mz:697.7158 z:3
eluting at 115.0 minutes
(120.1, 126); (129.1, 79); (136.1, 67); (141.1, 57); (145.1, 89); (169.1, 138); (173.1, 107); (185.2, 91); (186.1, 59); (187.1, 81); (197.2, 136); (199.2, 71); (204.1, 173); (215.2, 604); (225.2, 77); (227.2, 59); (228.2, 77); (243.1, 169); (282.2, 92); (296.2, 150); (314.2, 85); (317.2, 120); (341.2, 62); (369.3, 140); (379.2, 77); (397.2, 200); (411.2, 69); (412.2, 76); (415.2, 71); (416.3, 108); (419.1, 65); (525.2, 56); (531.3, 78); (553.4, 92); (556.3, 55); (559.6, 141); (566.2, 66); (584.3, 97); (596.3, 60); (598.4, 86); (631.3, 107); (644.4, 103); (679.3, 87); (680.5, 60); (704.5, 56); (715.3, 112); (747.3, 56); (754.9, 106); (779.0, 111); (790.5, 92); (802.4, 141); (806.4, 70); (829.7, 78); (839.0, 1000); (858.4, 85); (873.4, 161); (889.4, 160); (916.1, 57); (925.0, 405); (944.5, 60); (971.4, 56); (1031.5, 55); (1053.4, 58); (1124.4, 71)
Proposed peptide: not identified

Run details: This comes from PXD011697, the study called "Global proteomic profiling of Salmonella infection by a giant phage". Species sampled: Salmonella phage SPN3US. Sample conditions: material: cells; medium: M9CA medium with glucose. For digestion, trypsin was used. The experiment used Orbitrap Fusion Lumos as its mass spectrometer. Fragment m/z values are accurate only to about 0.5.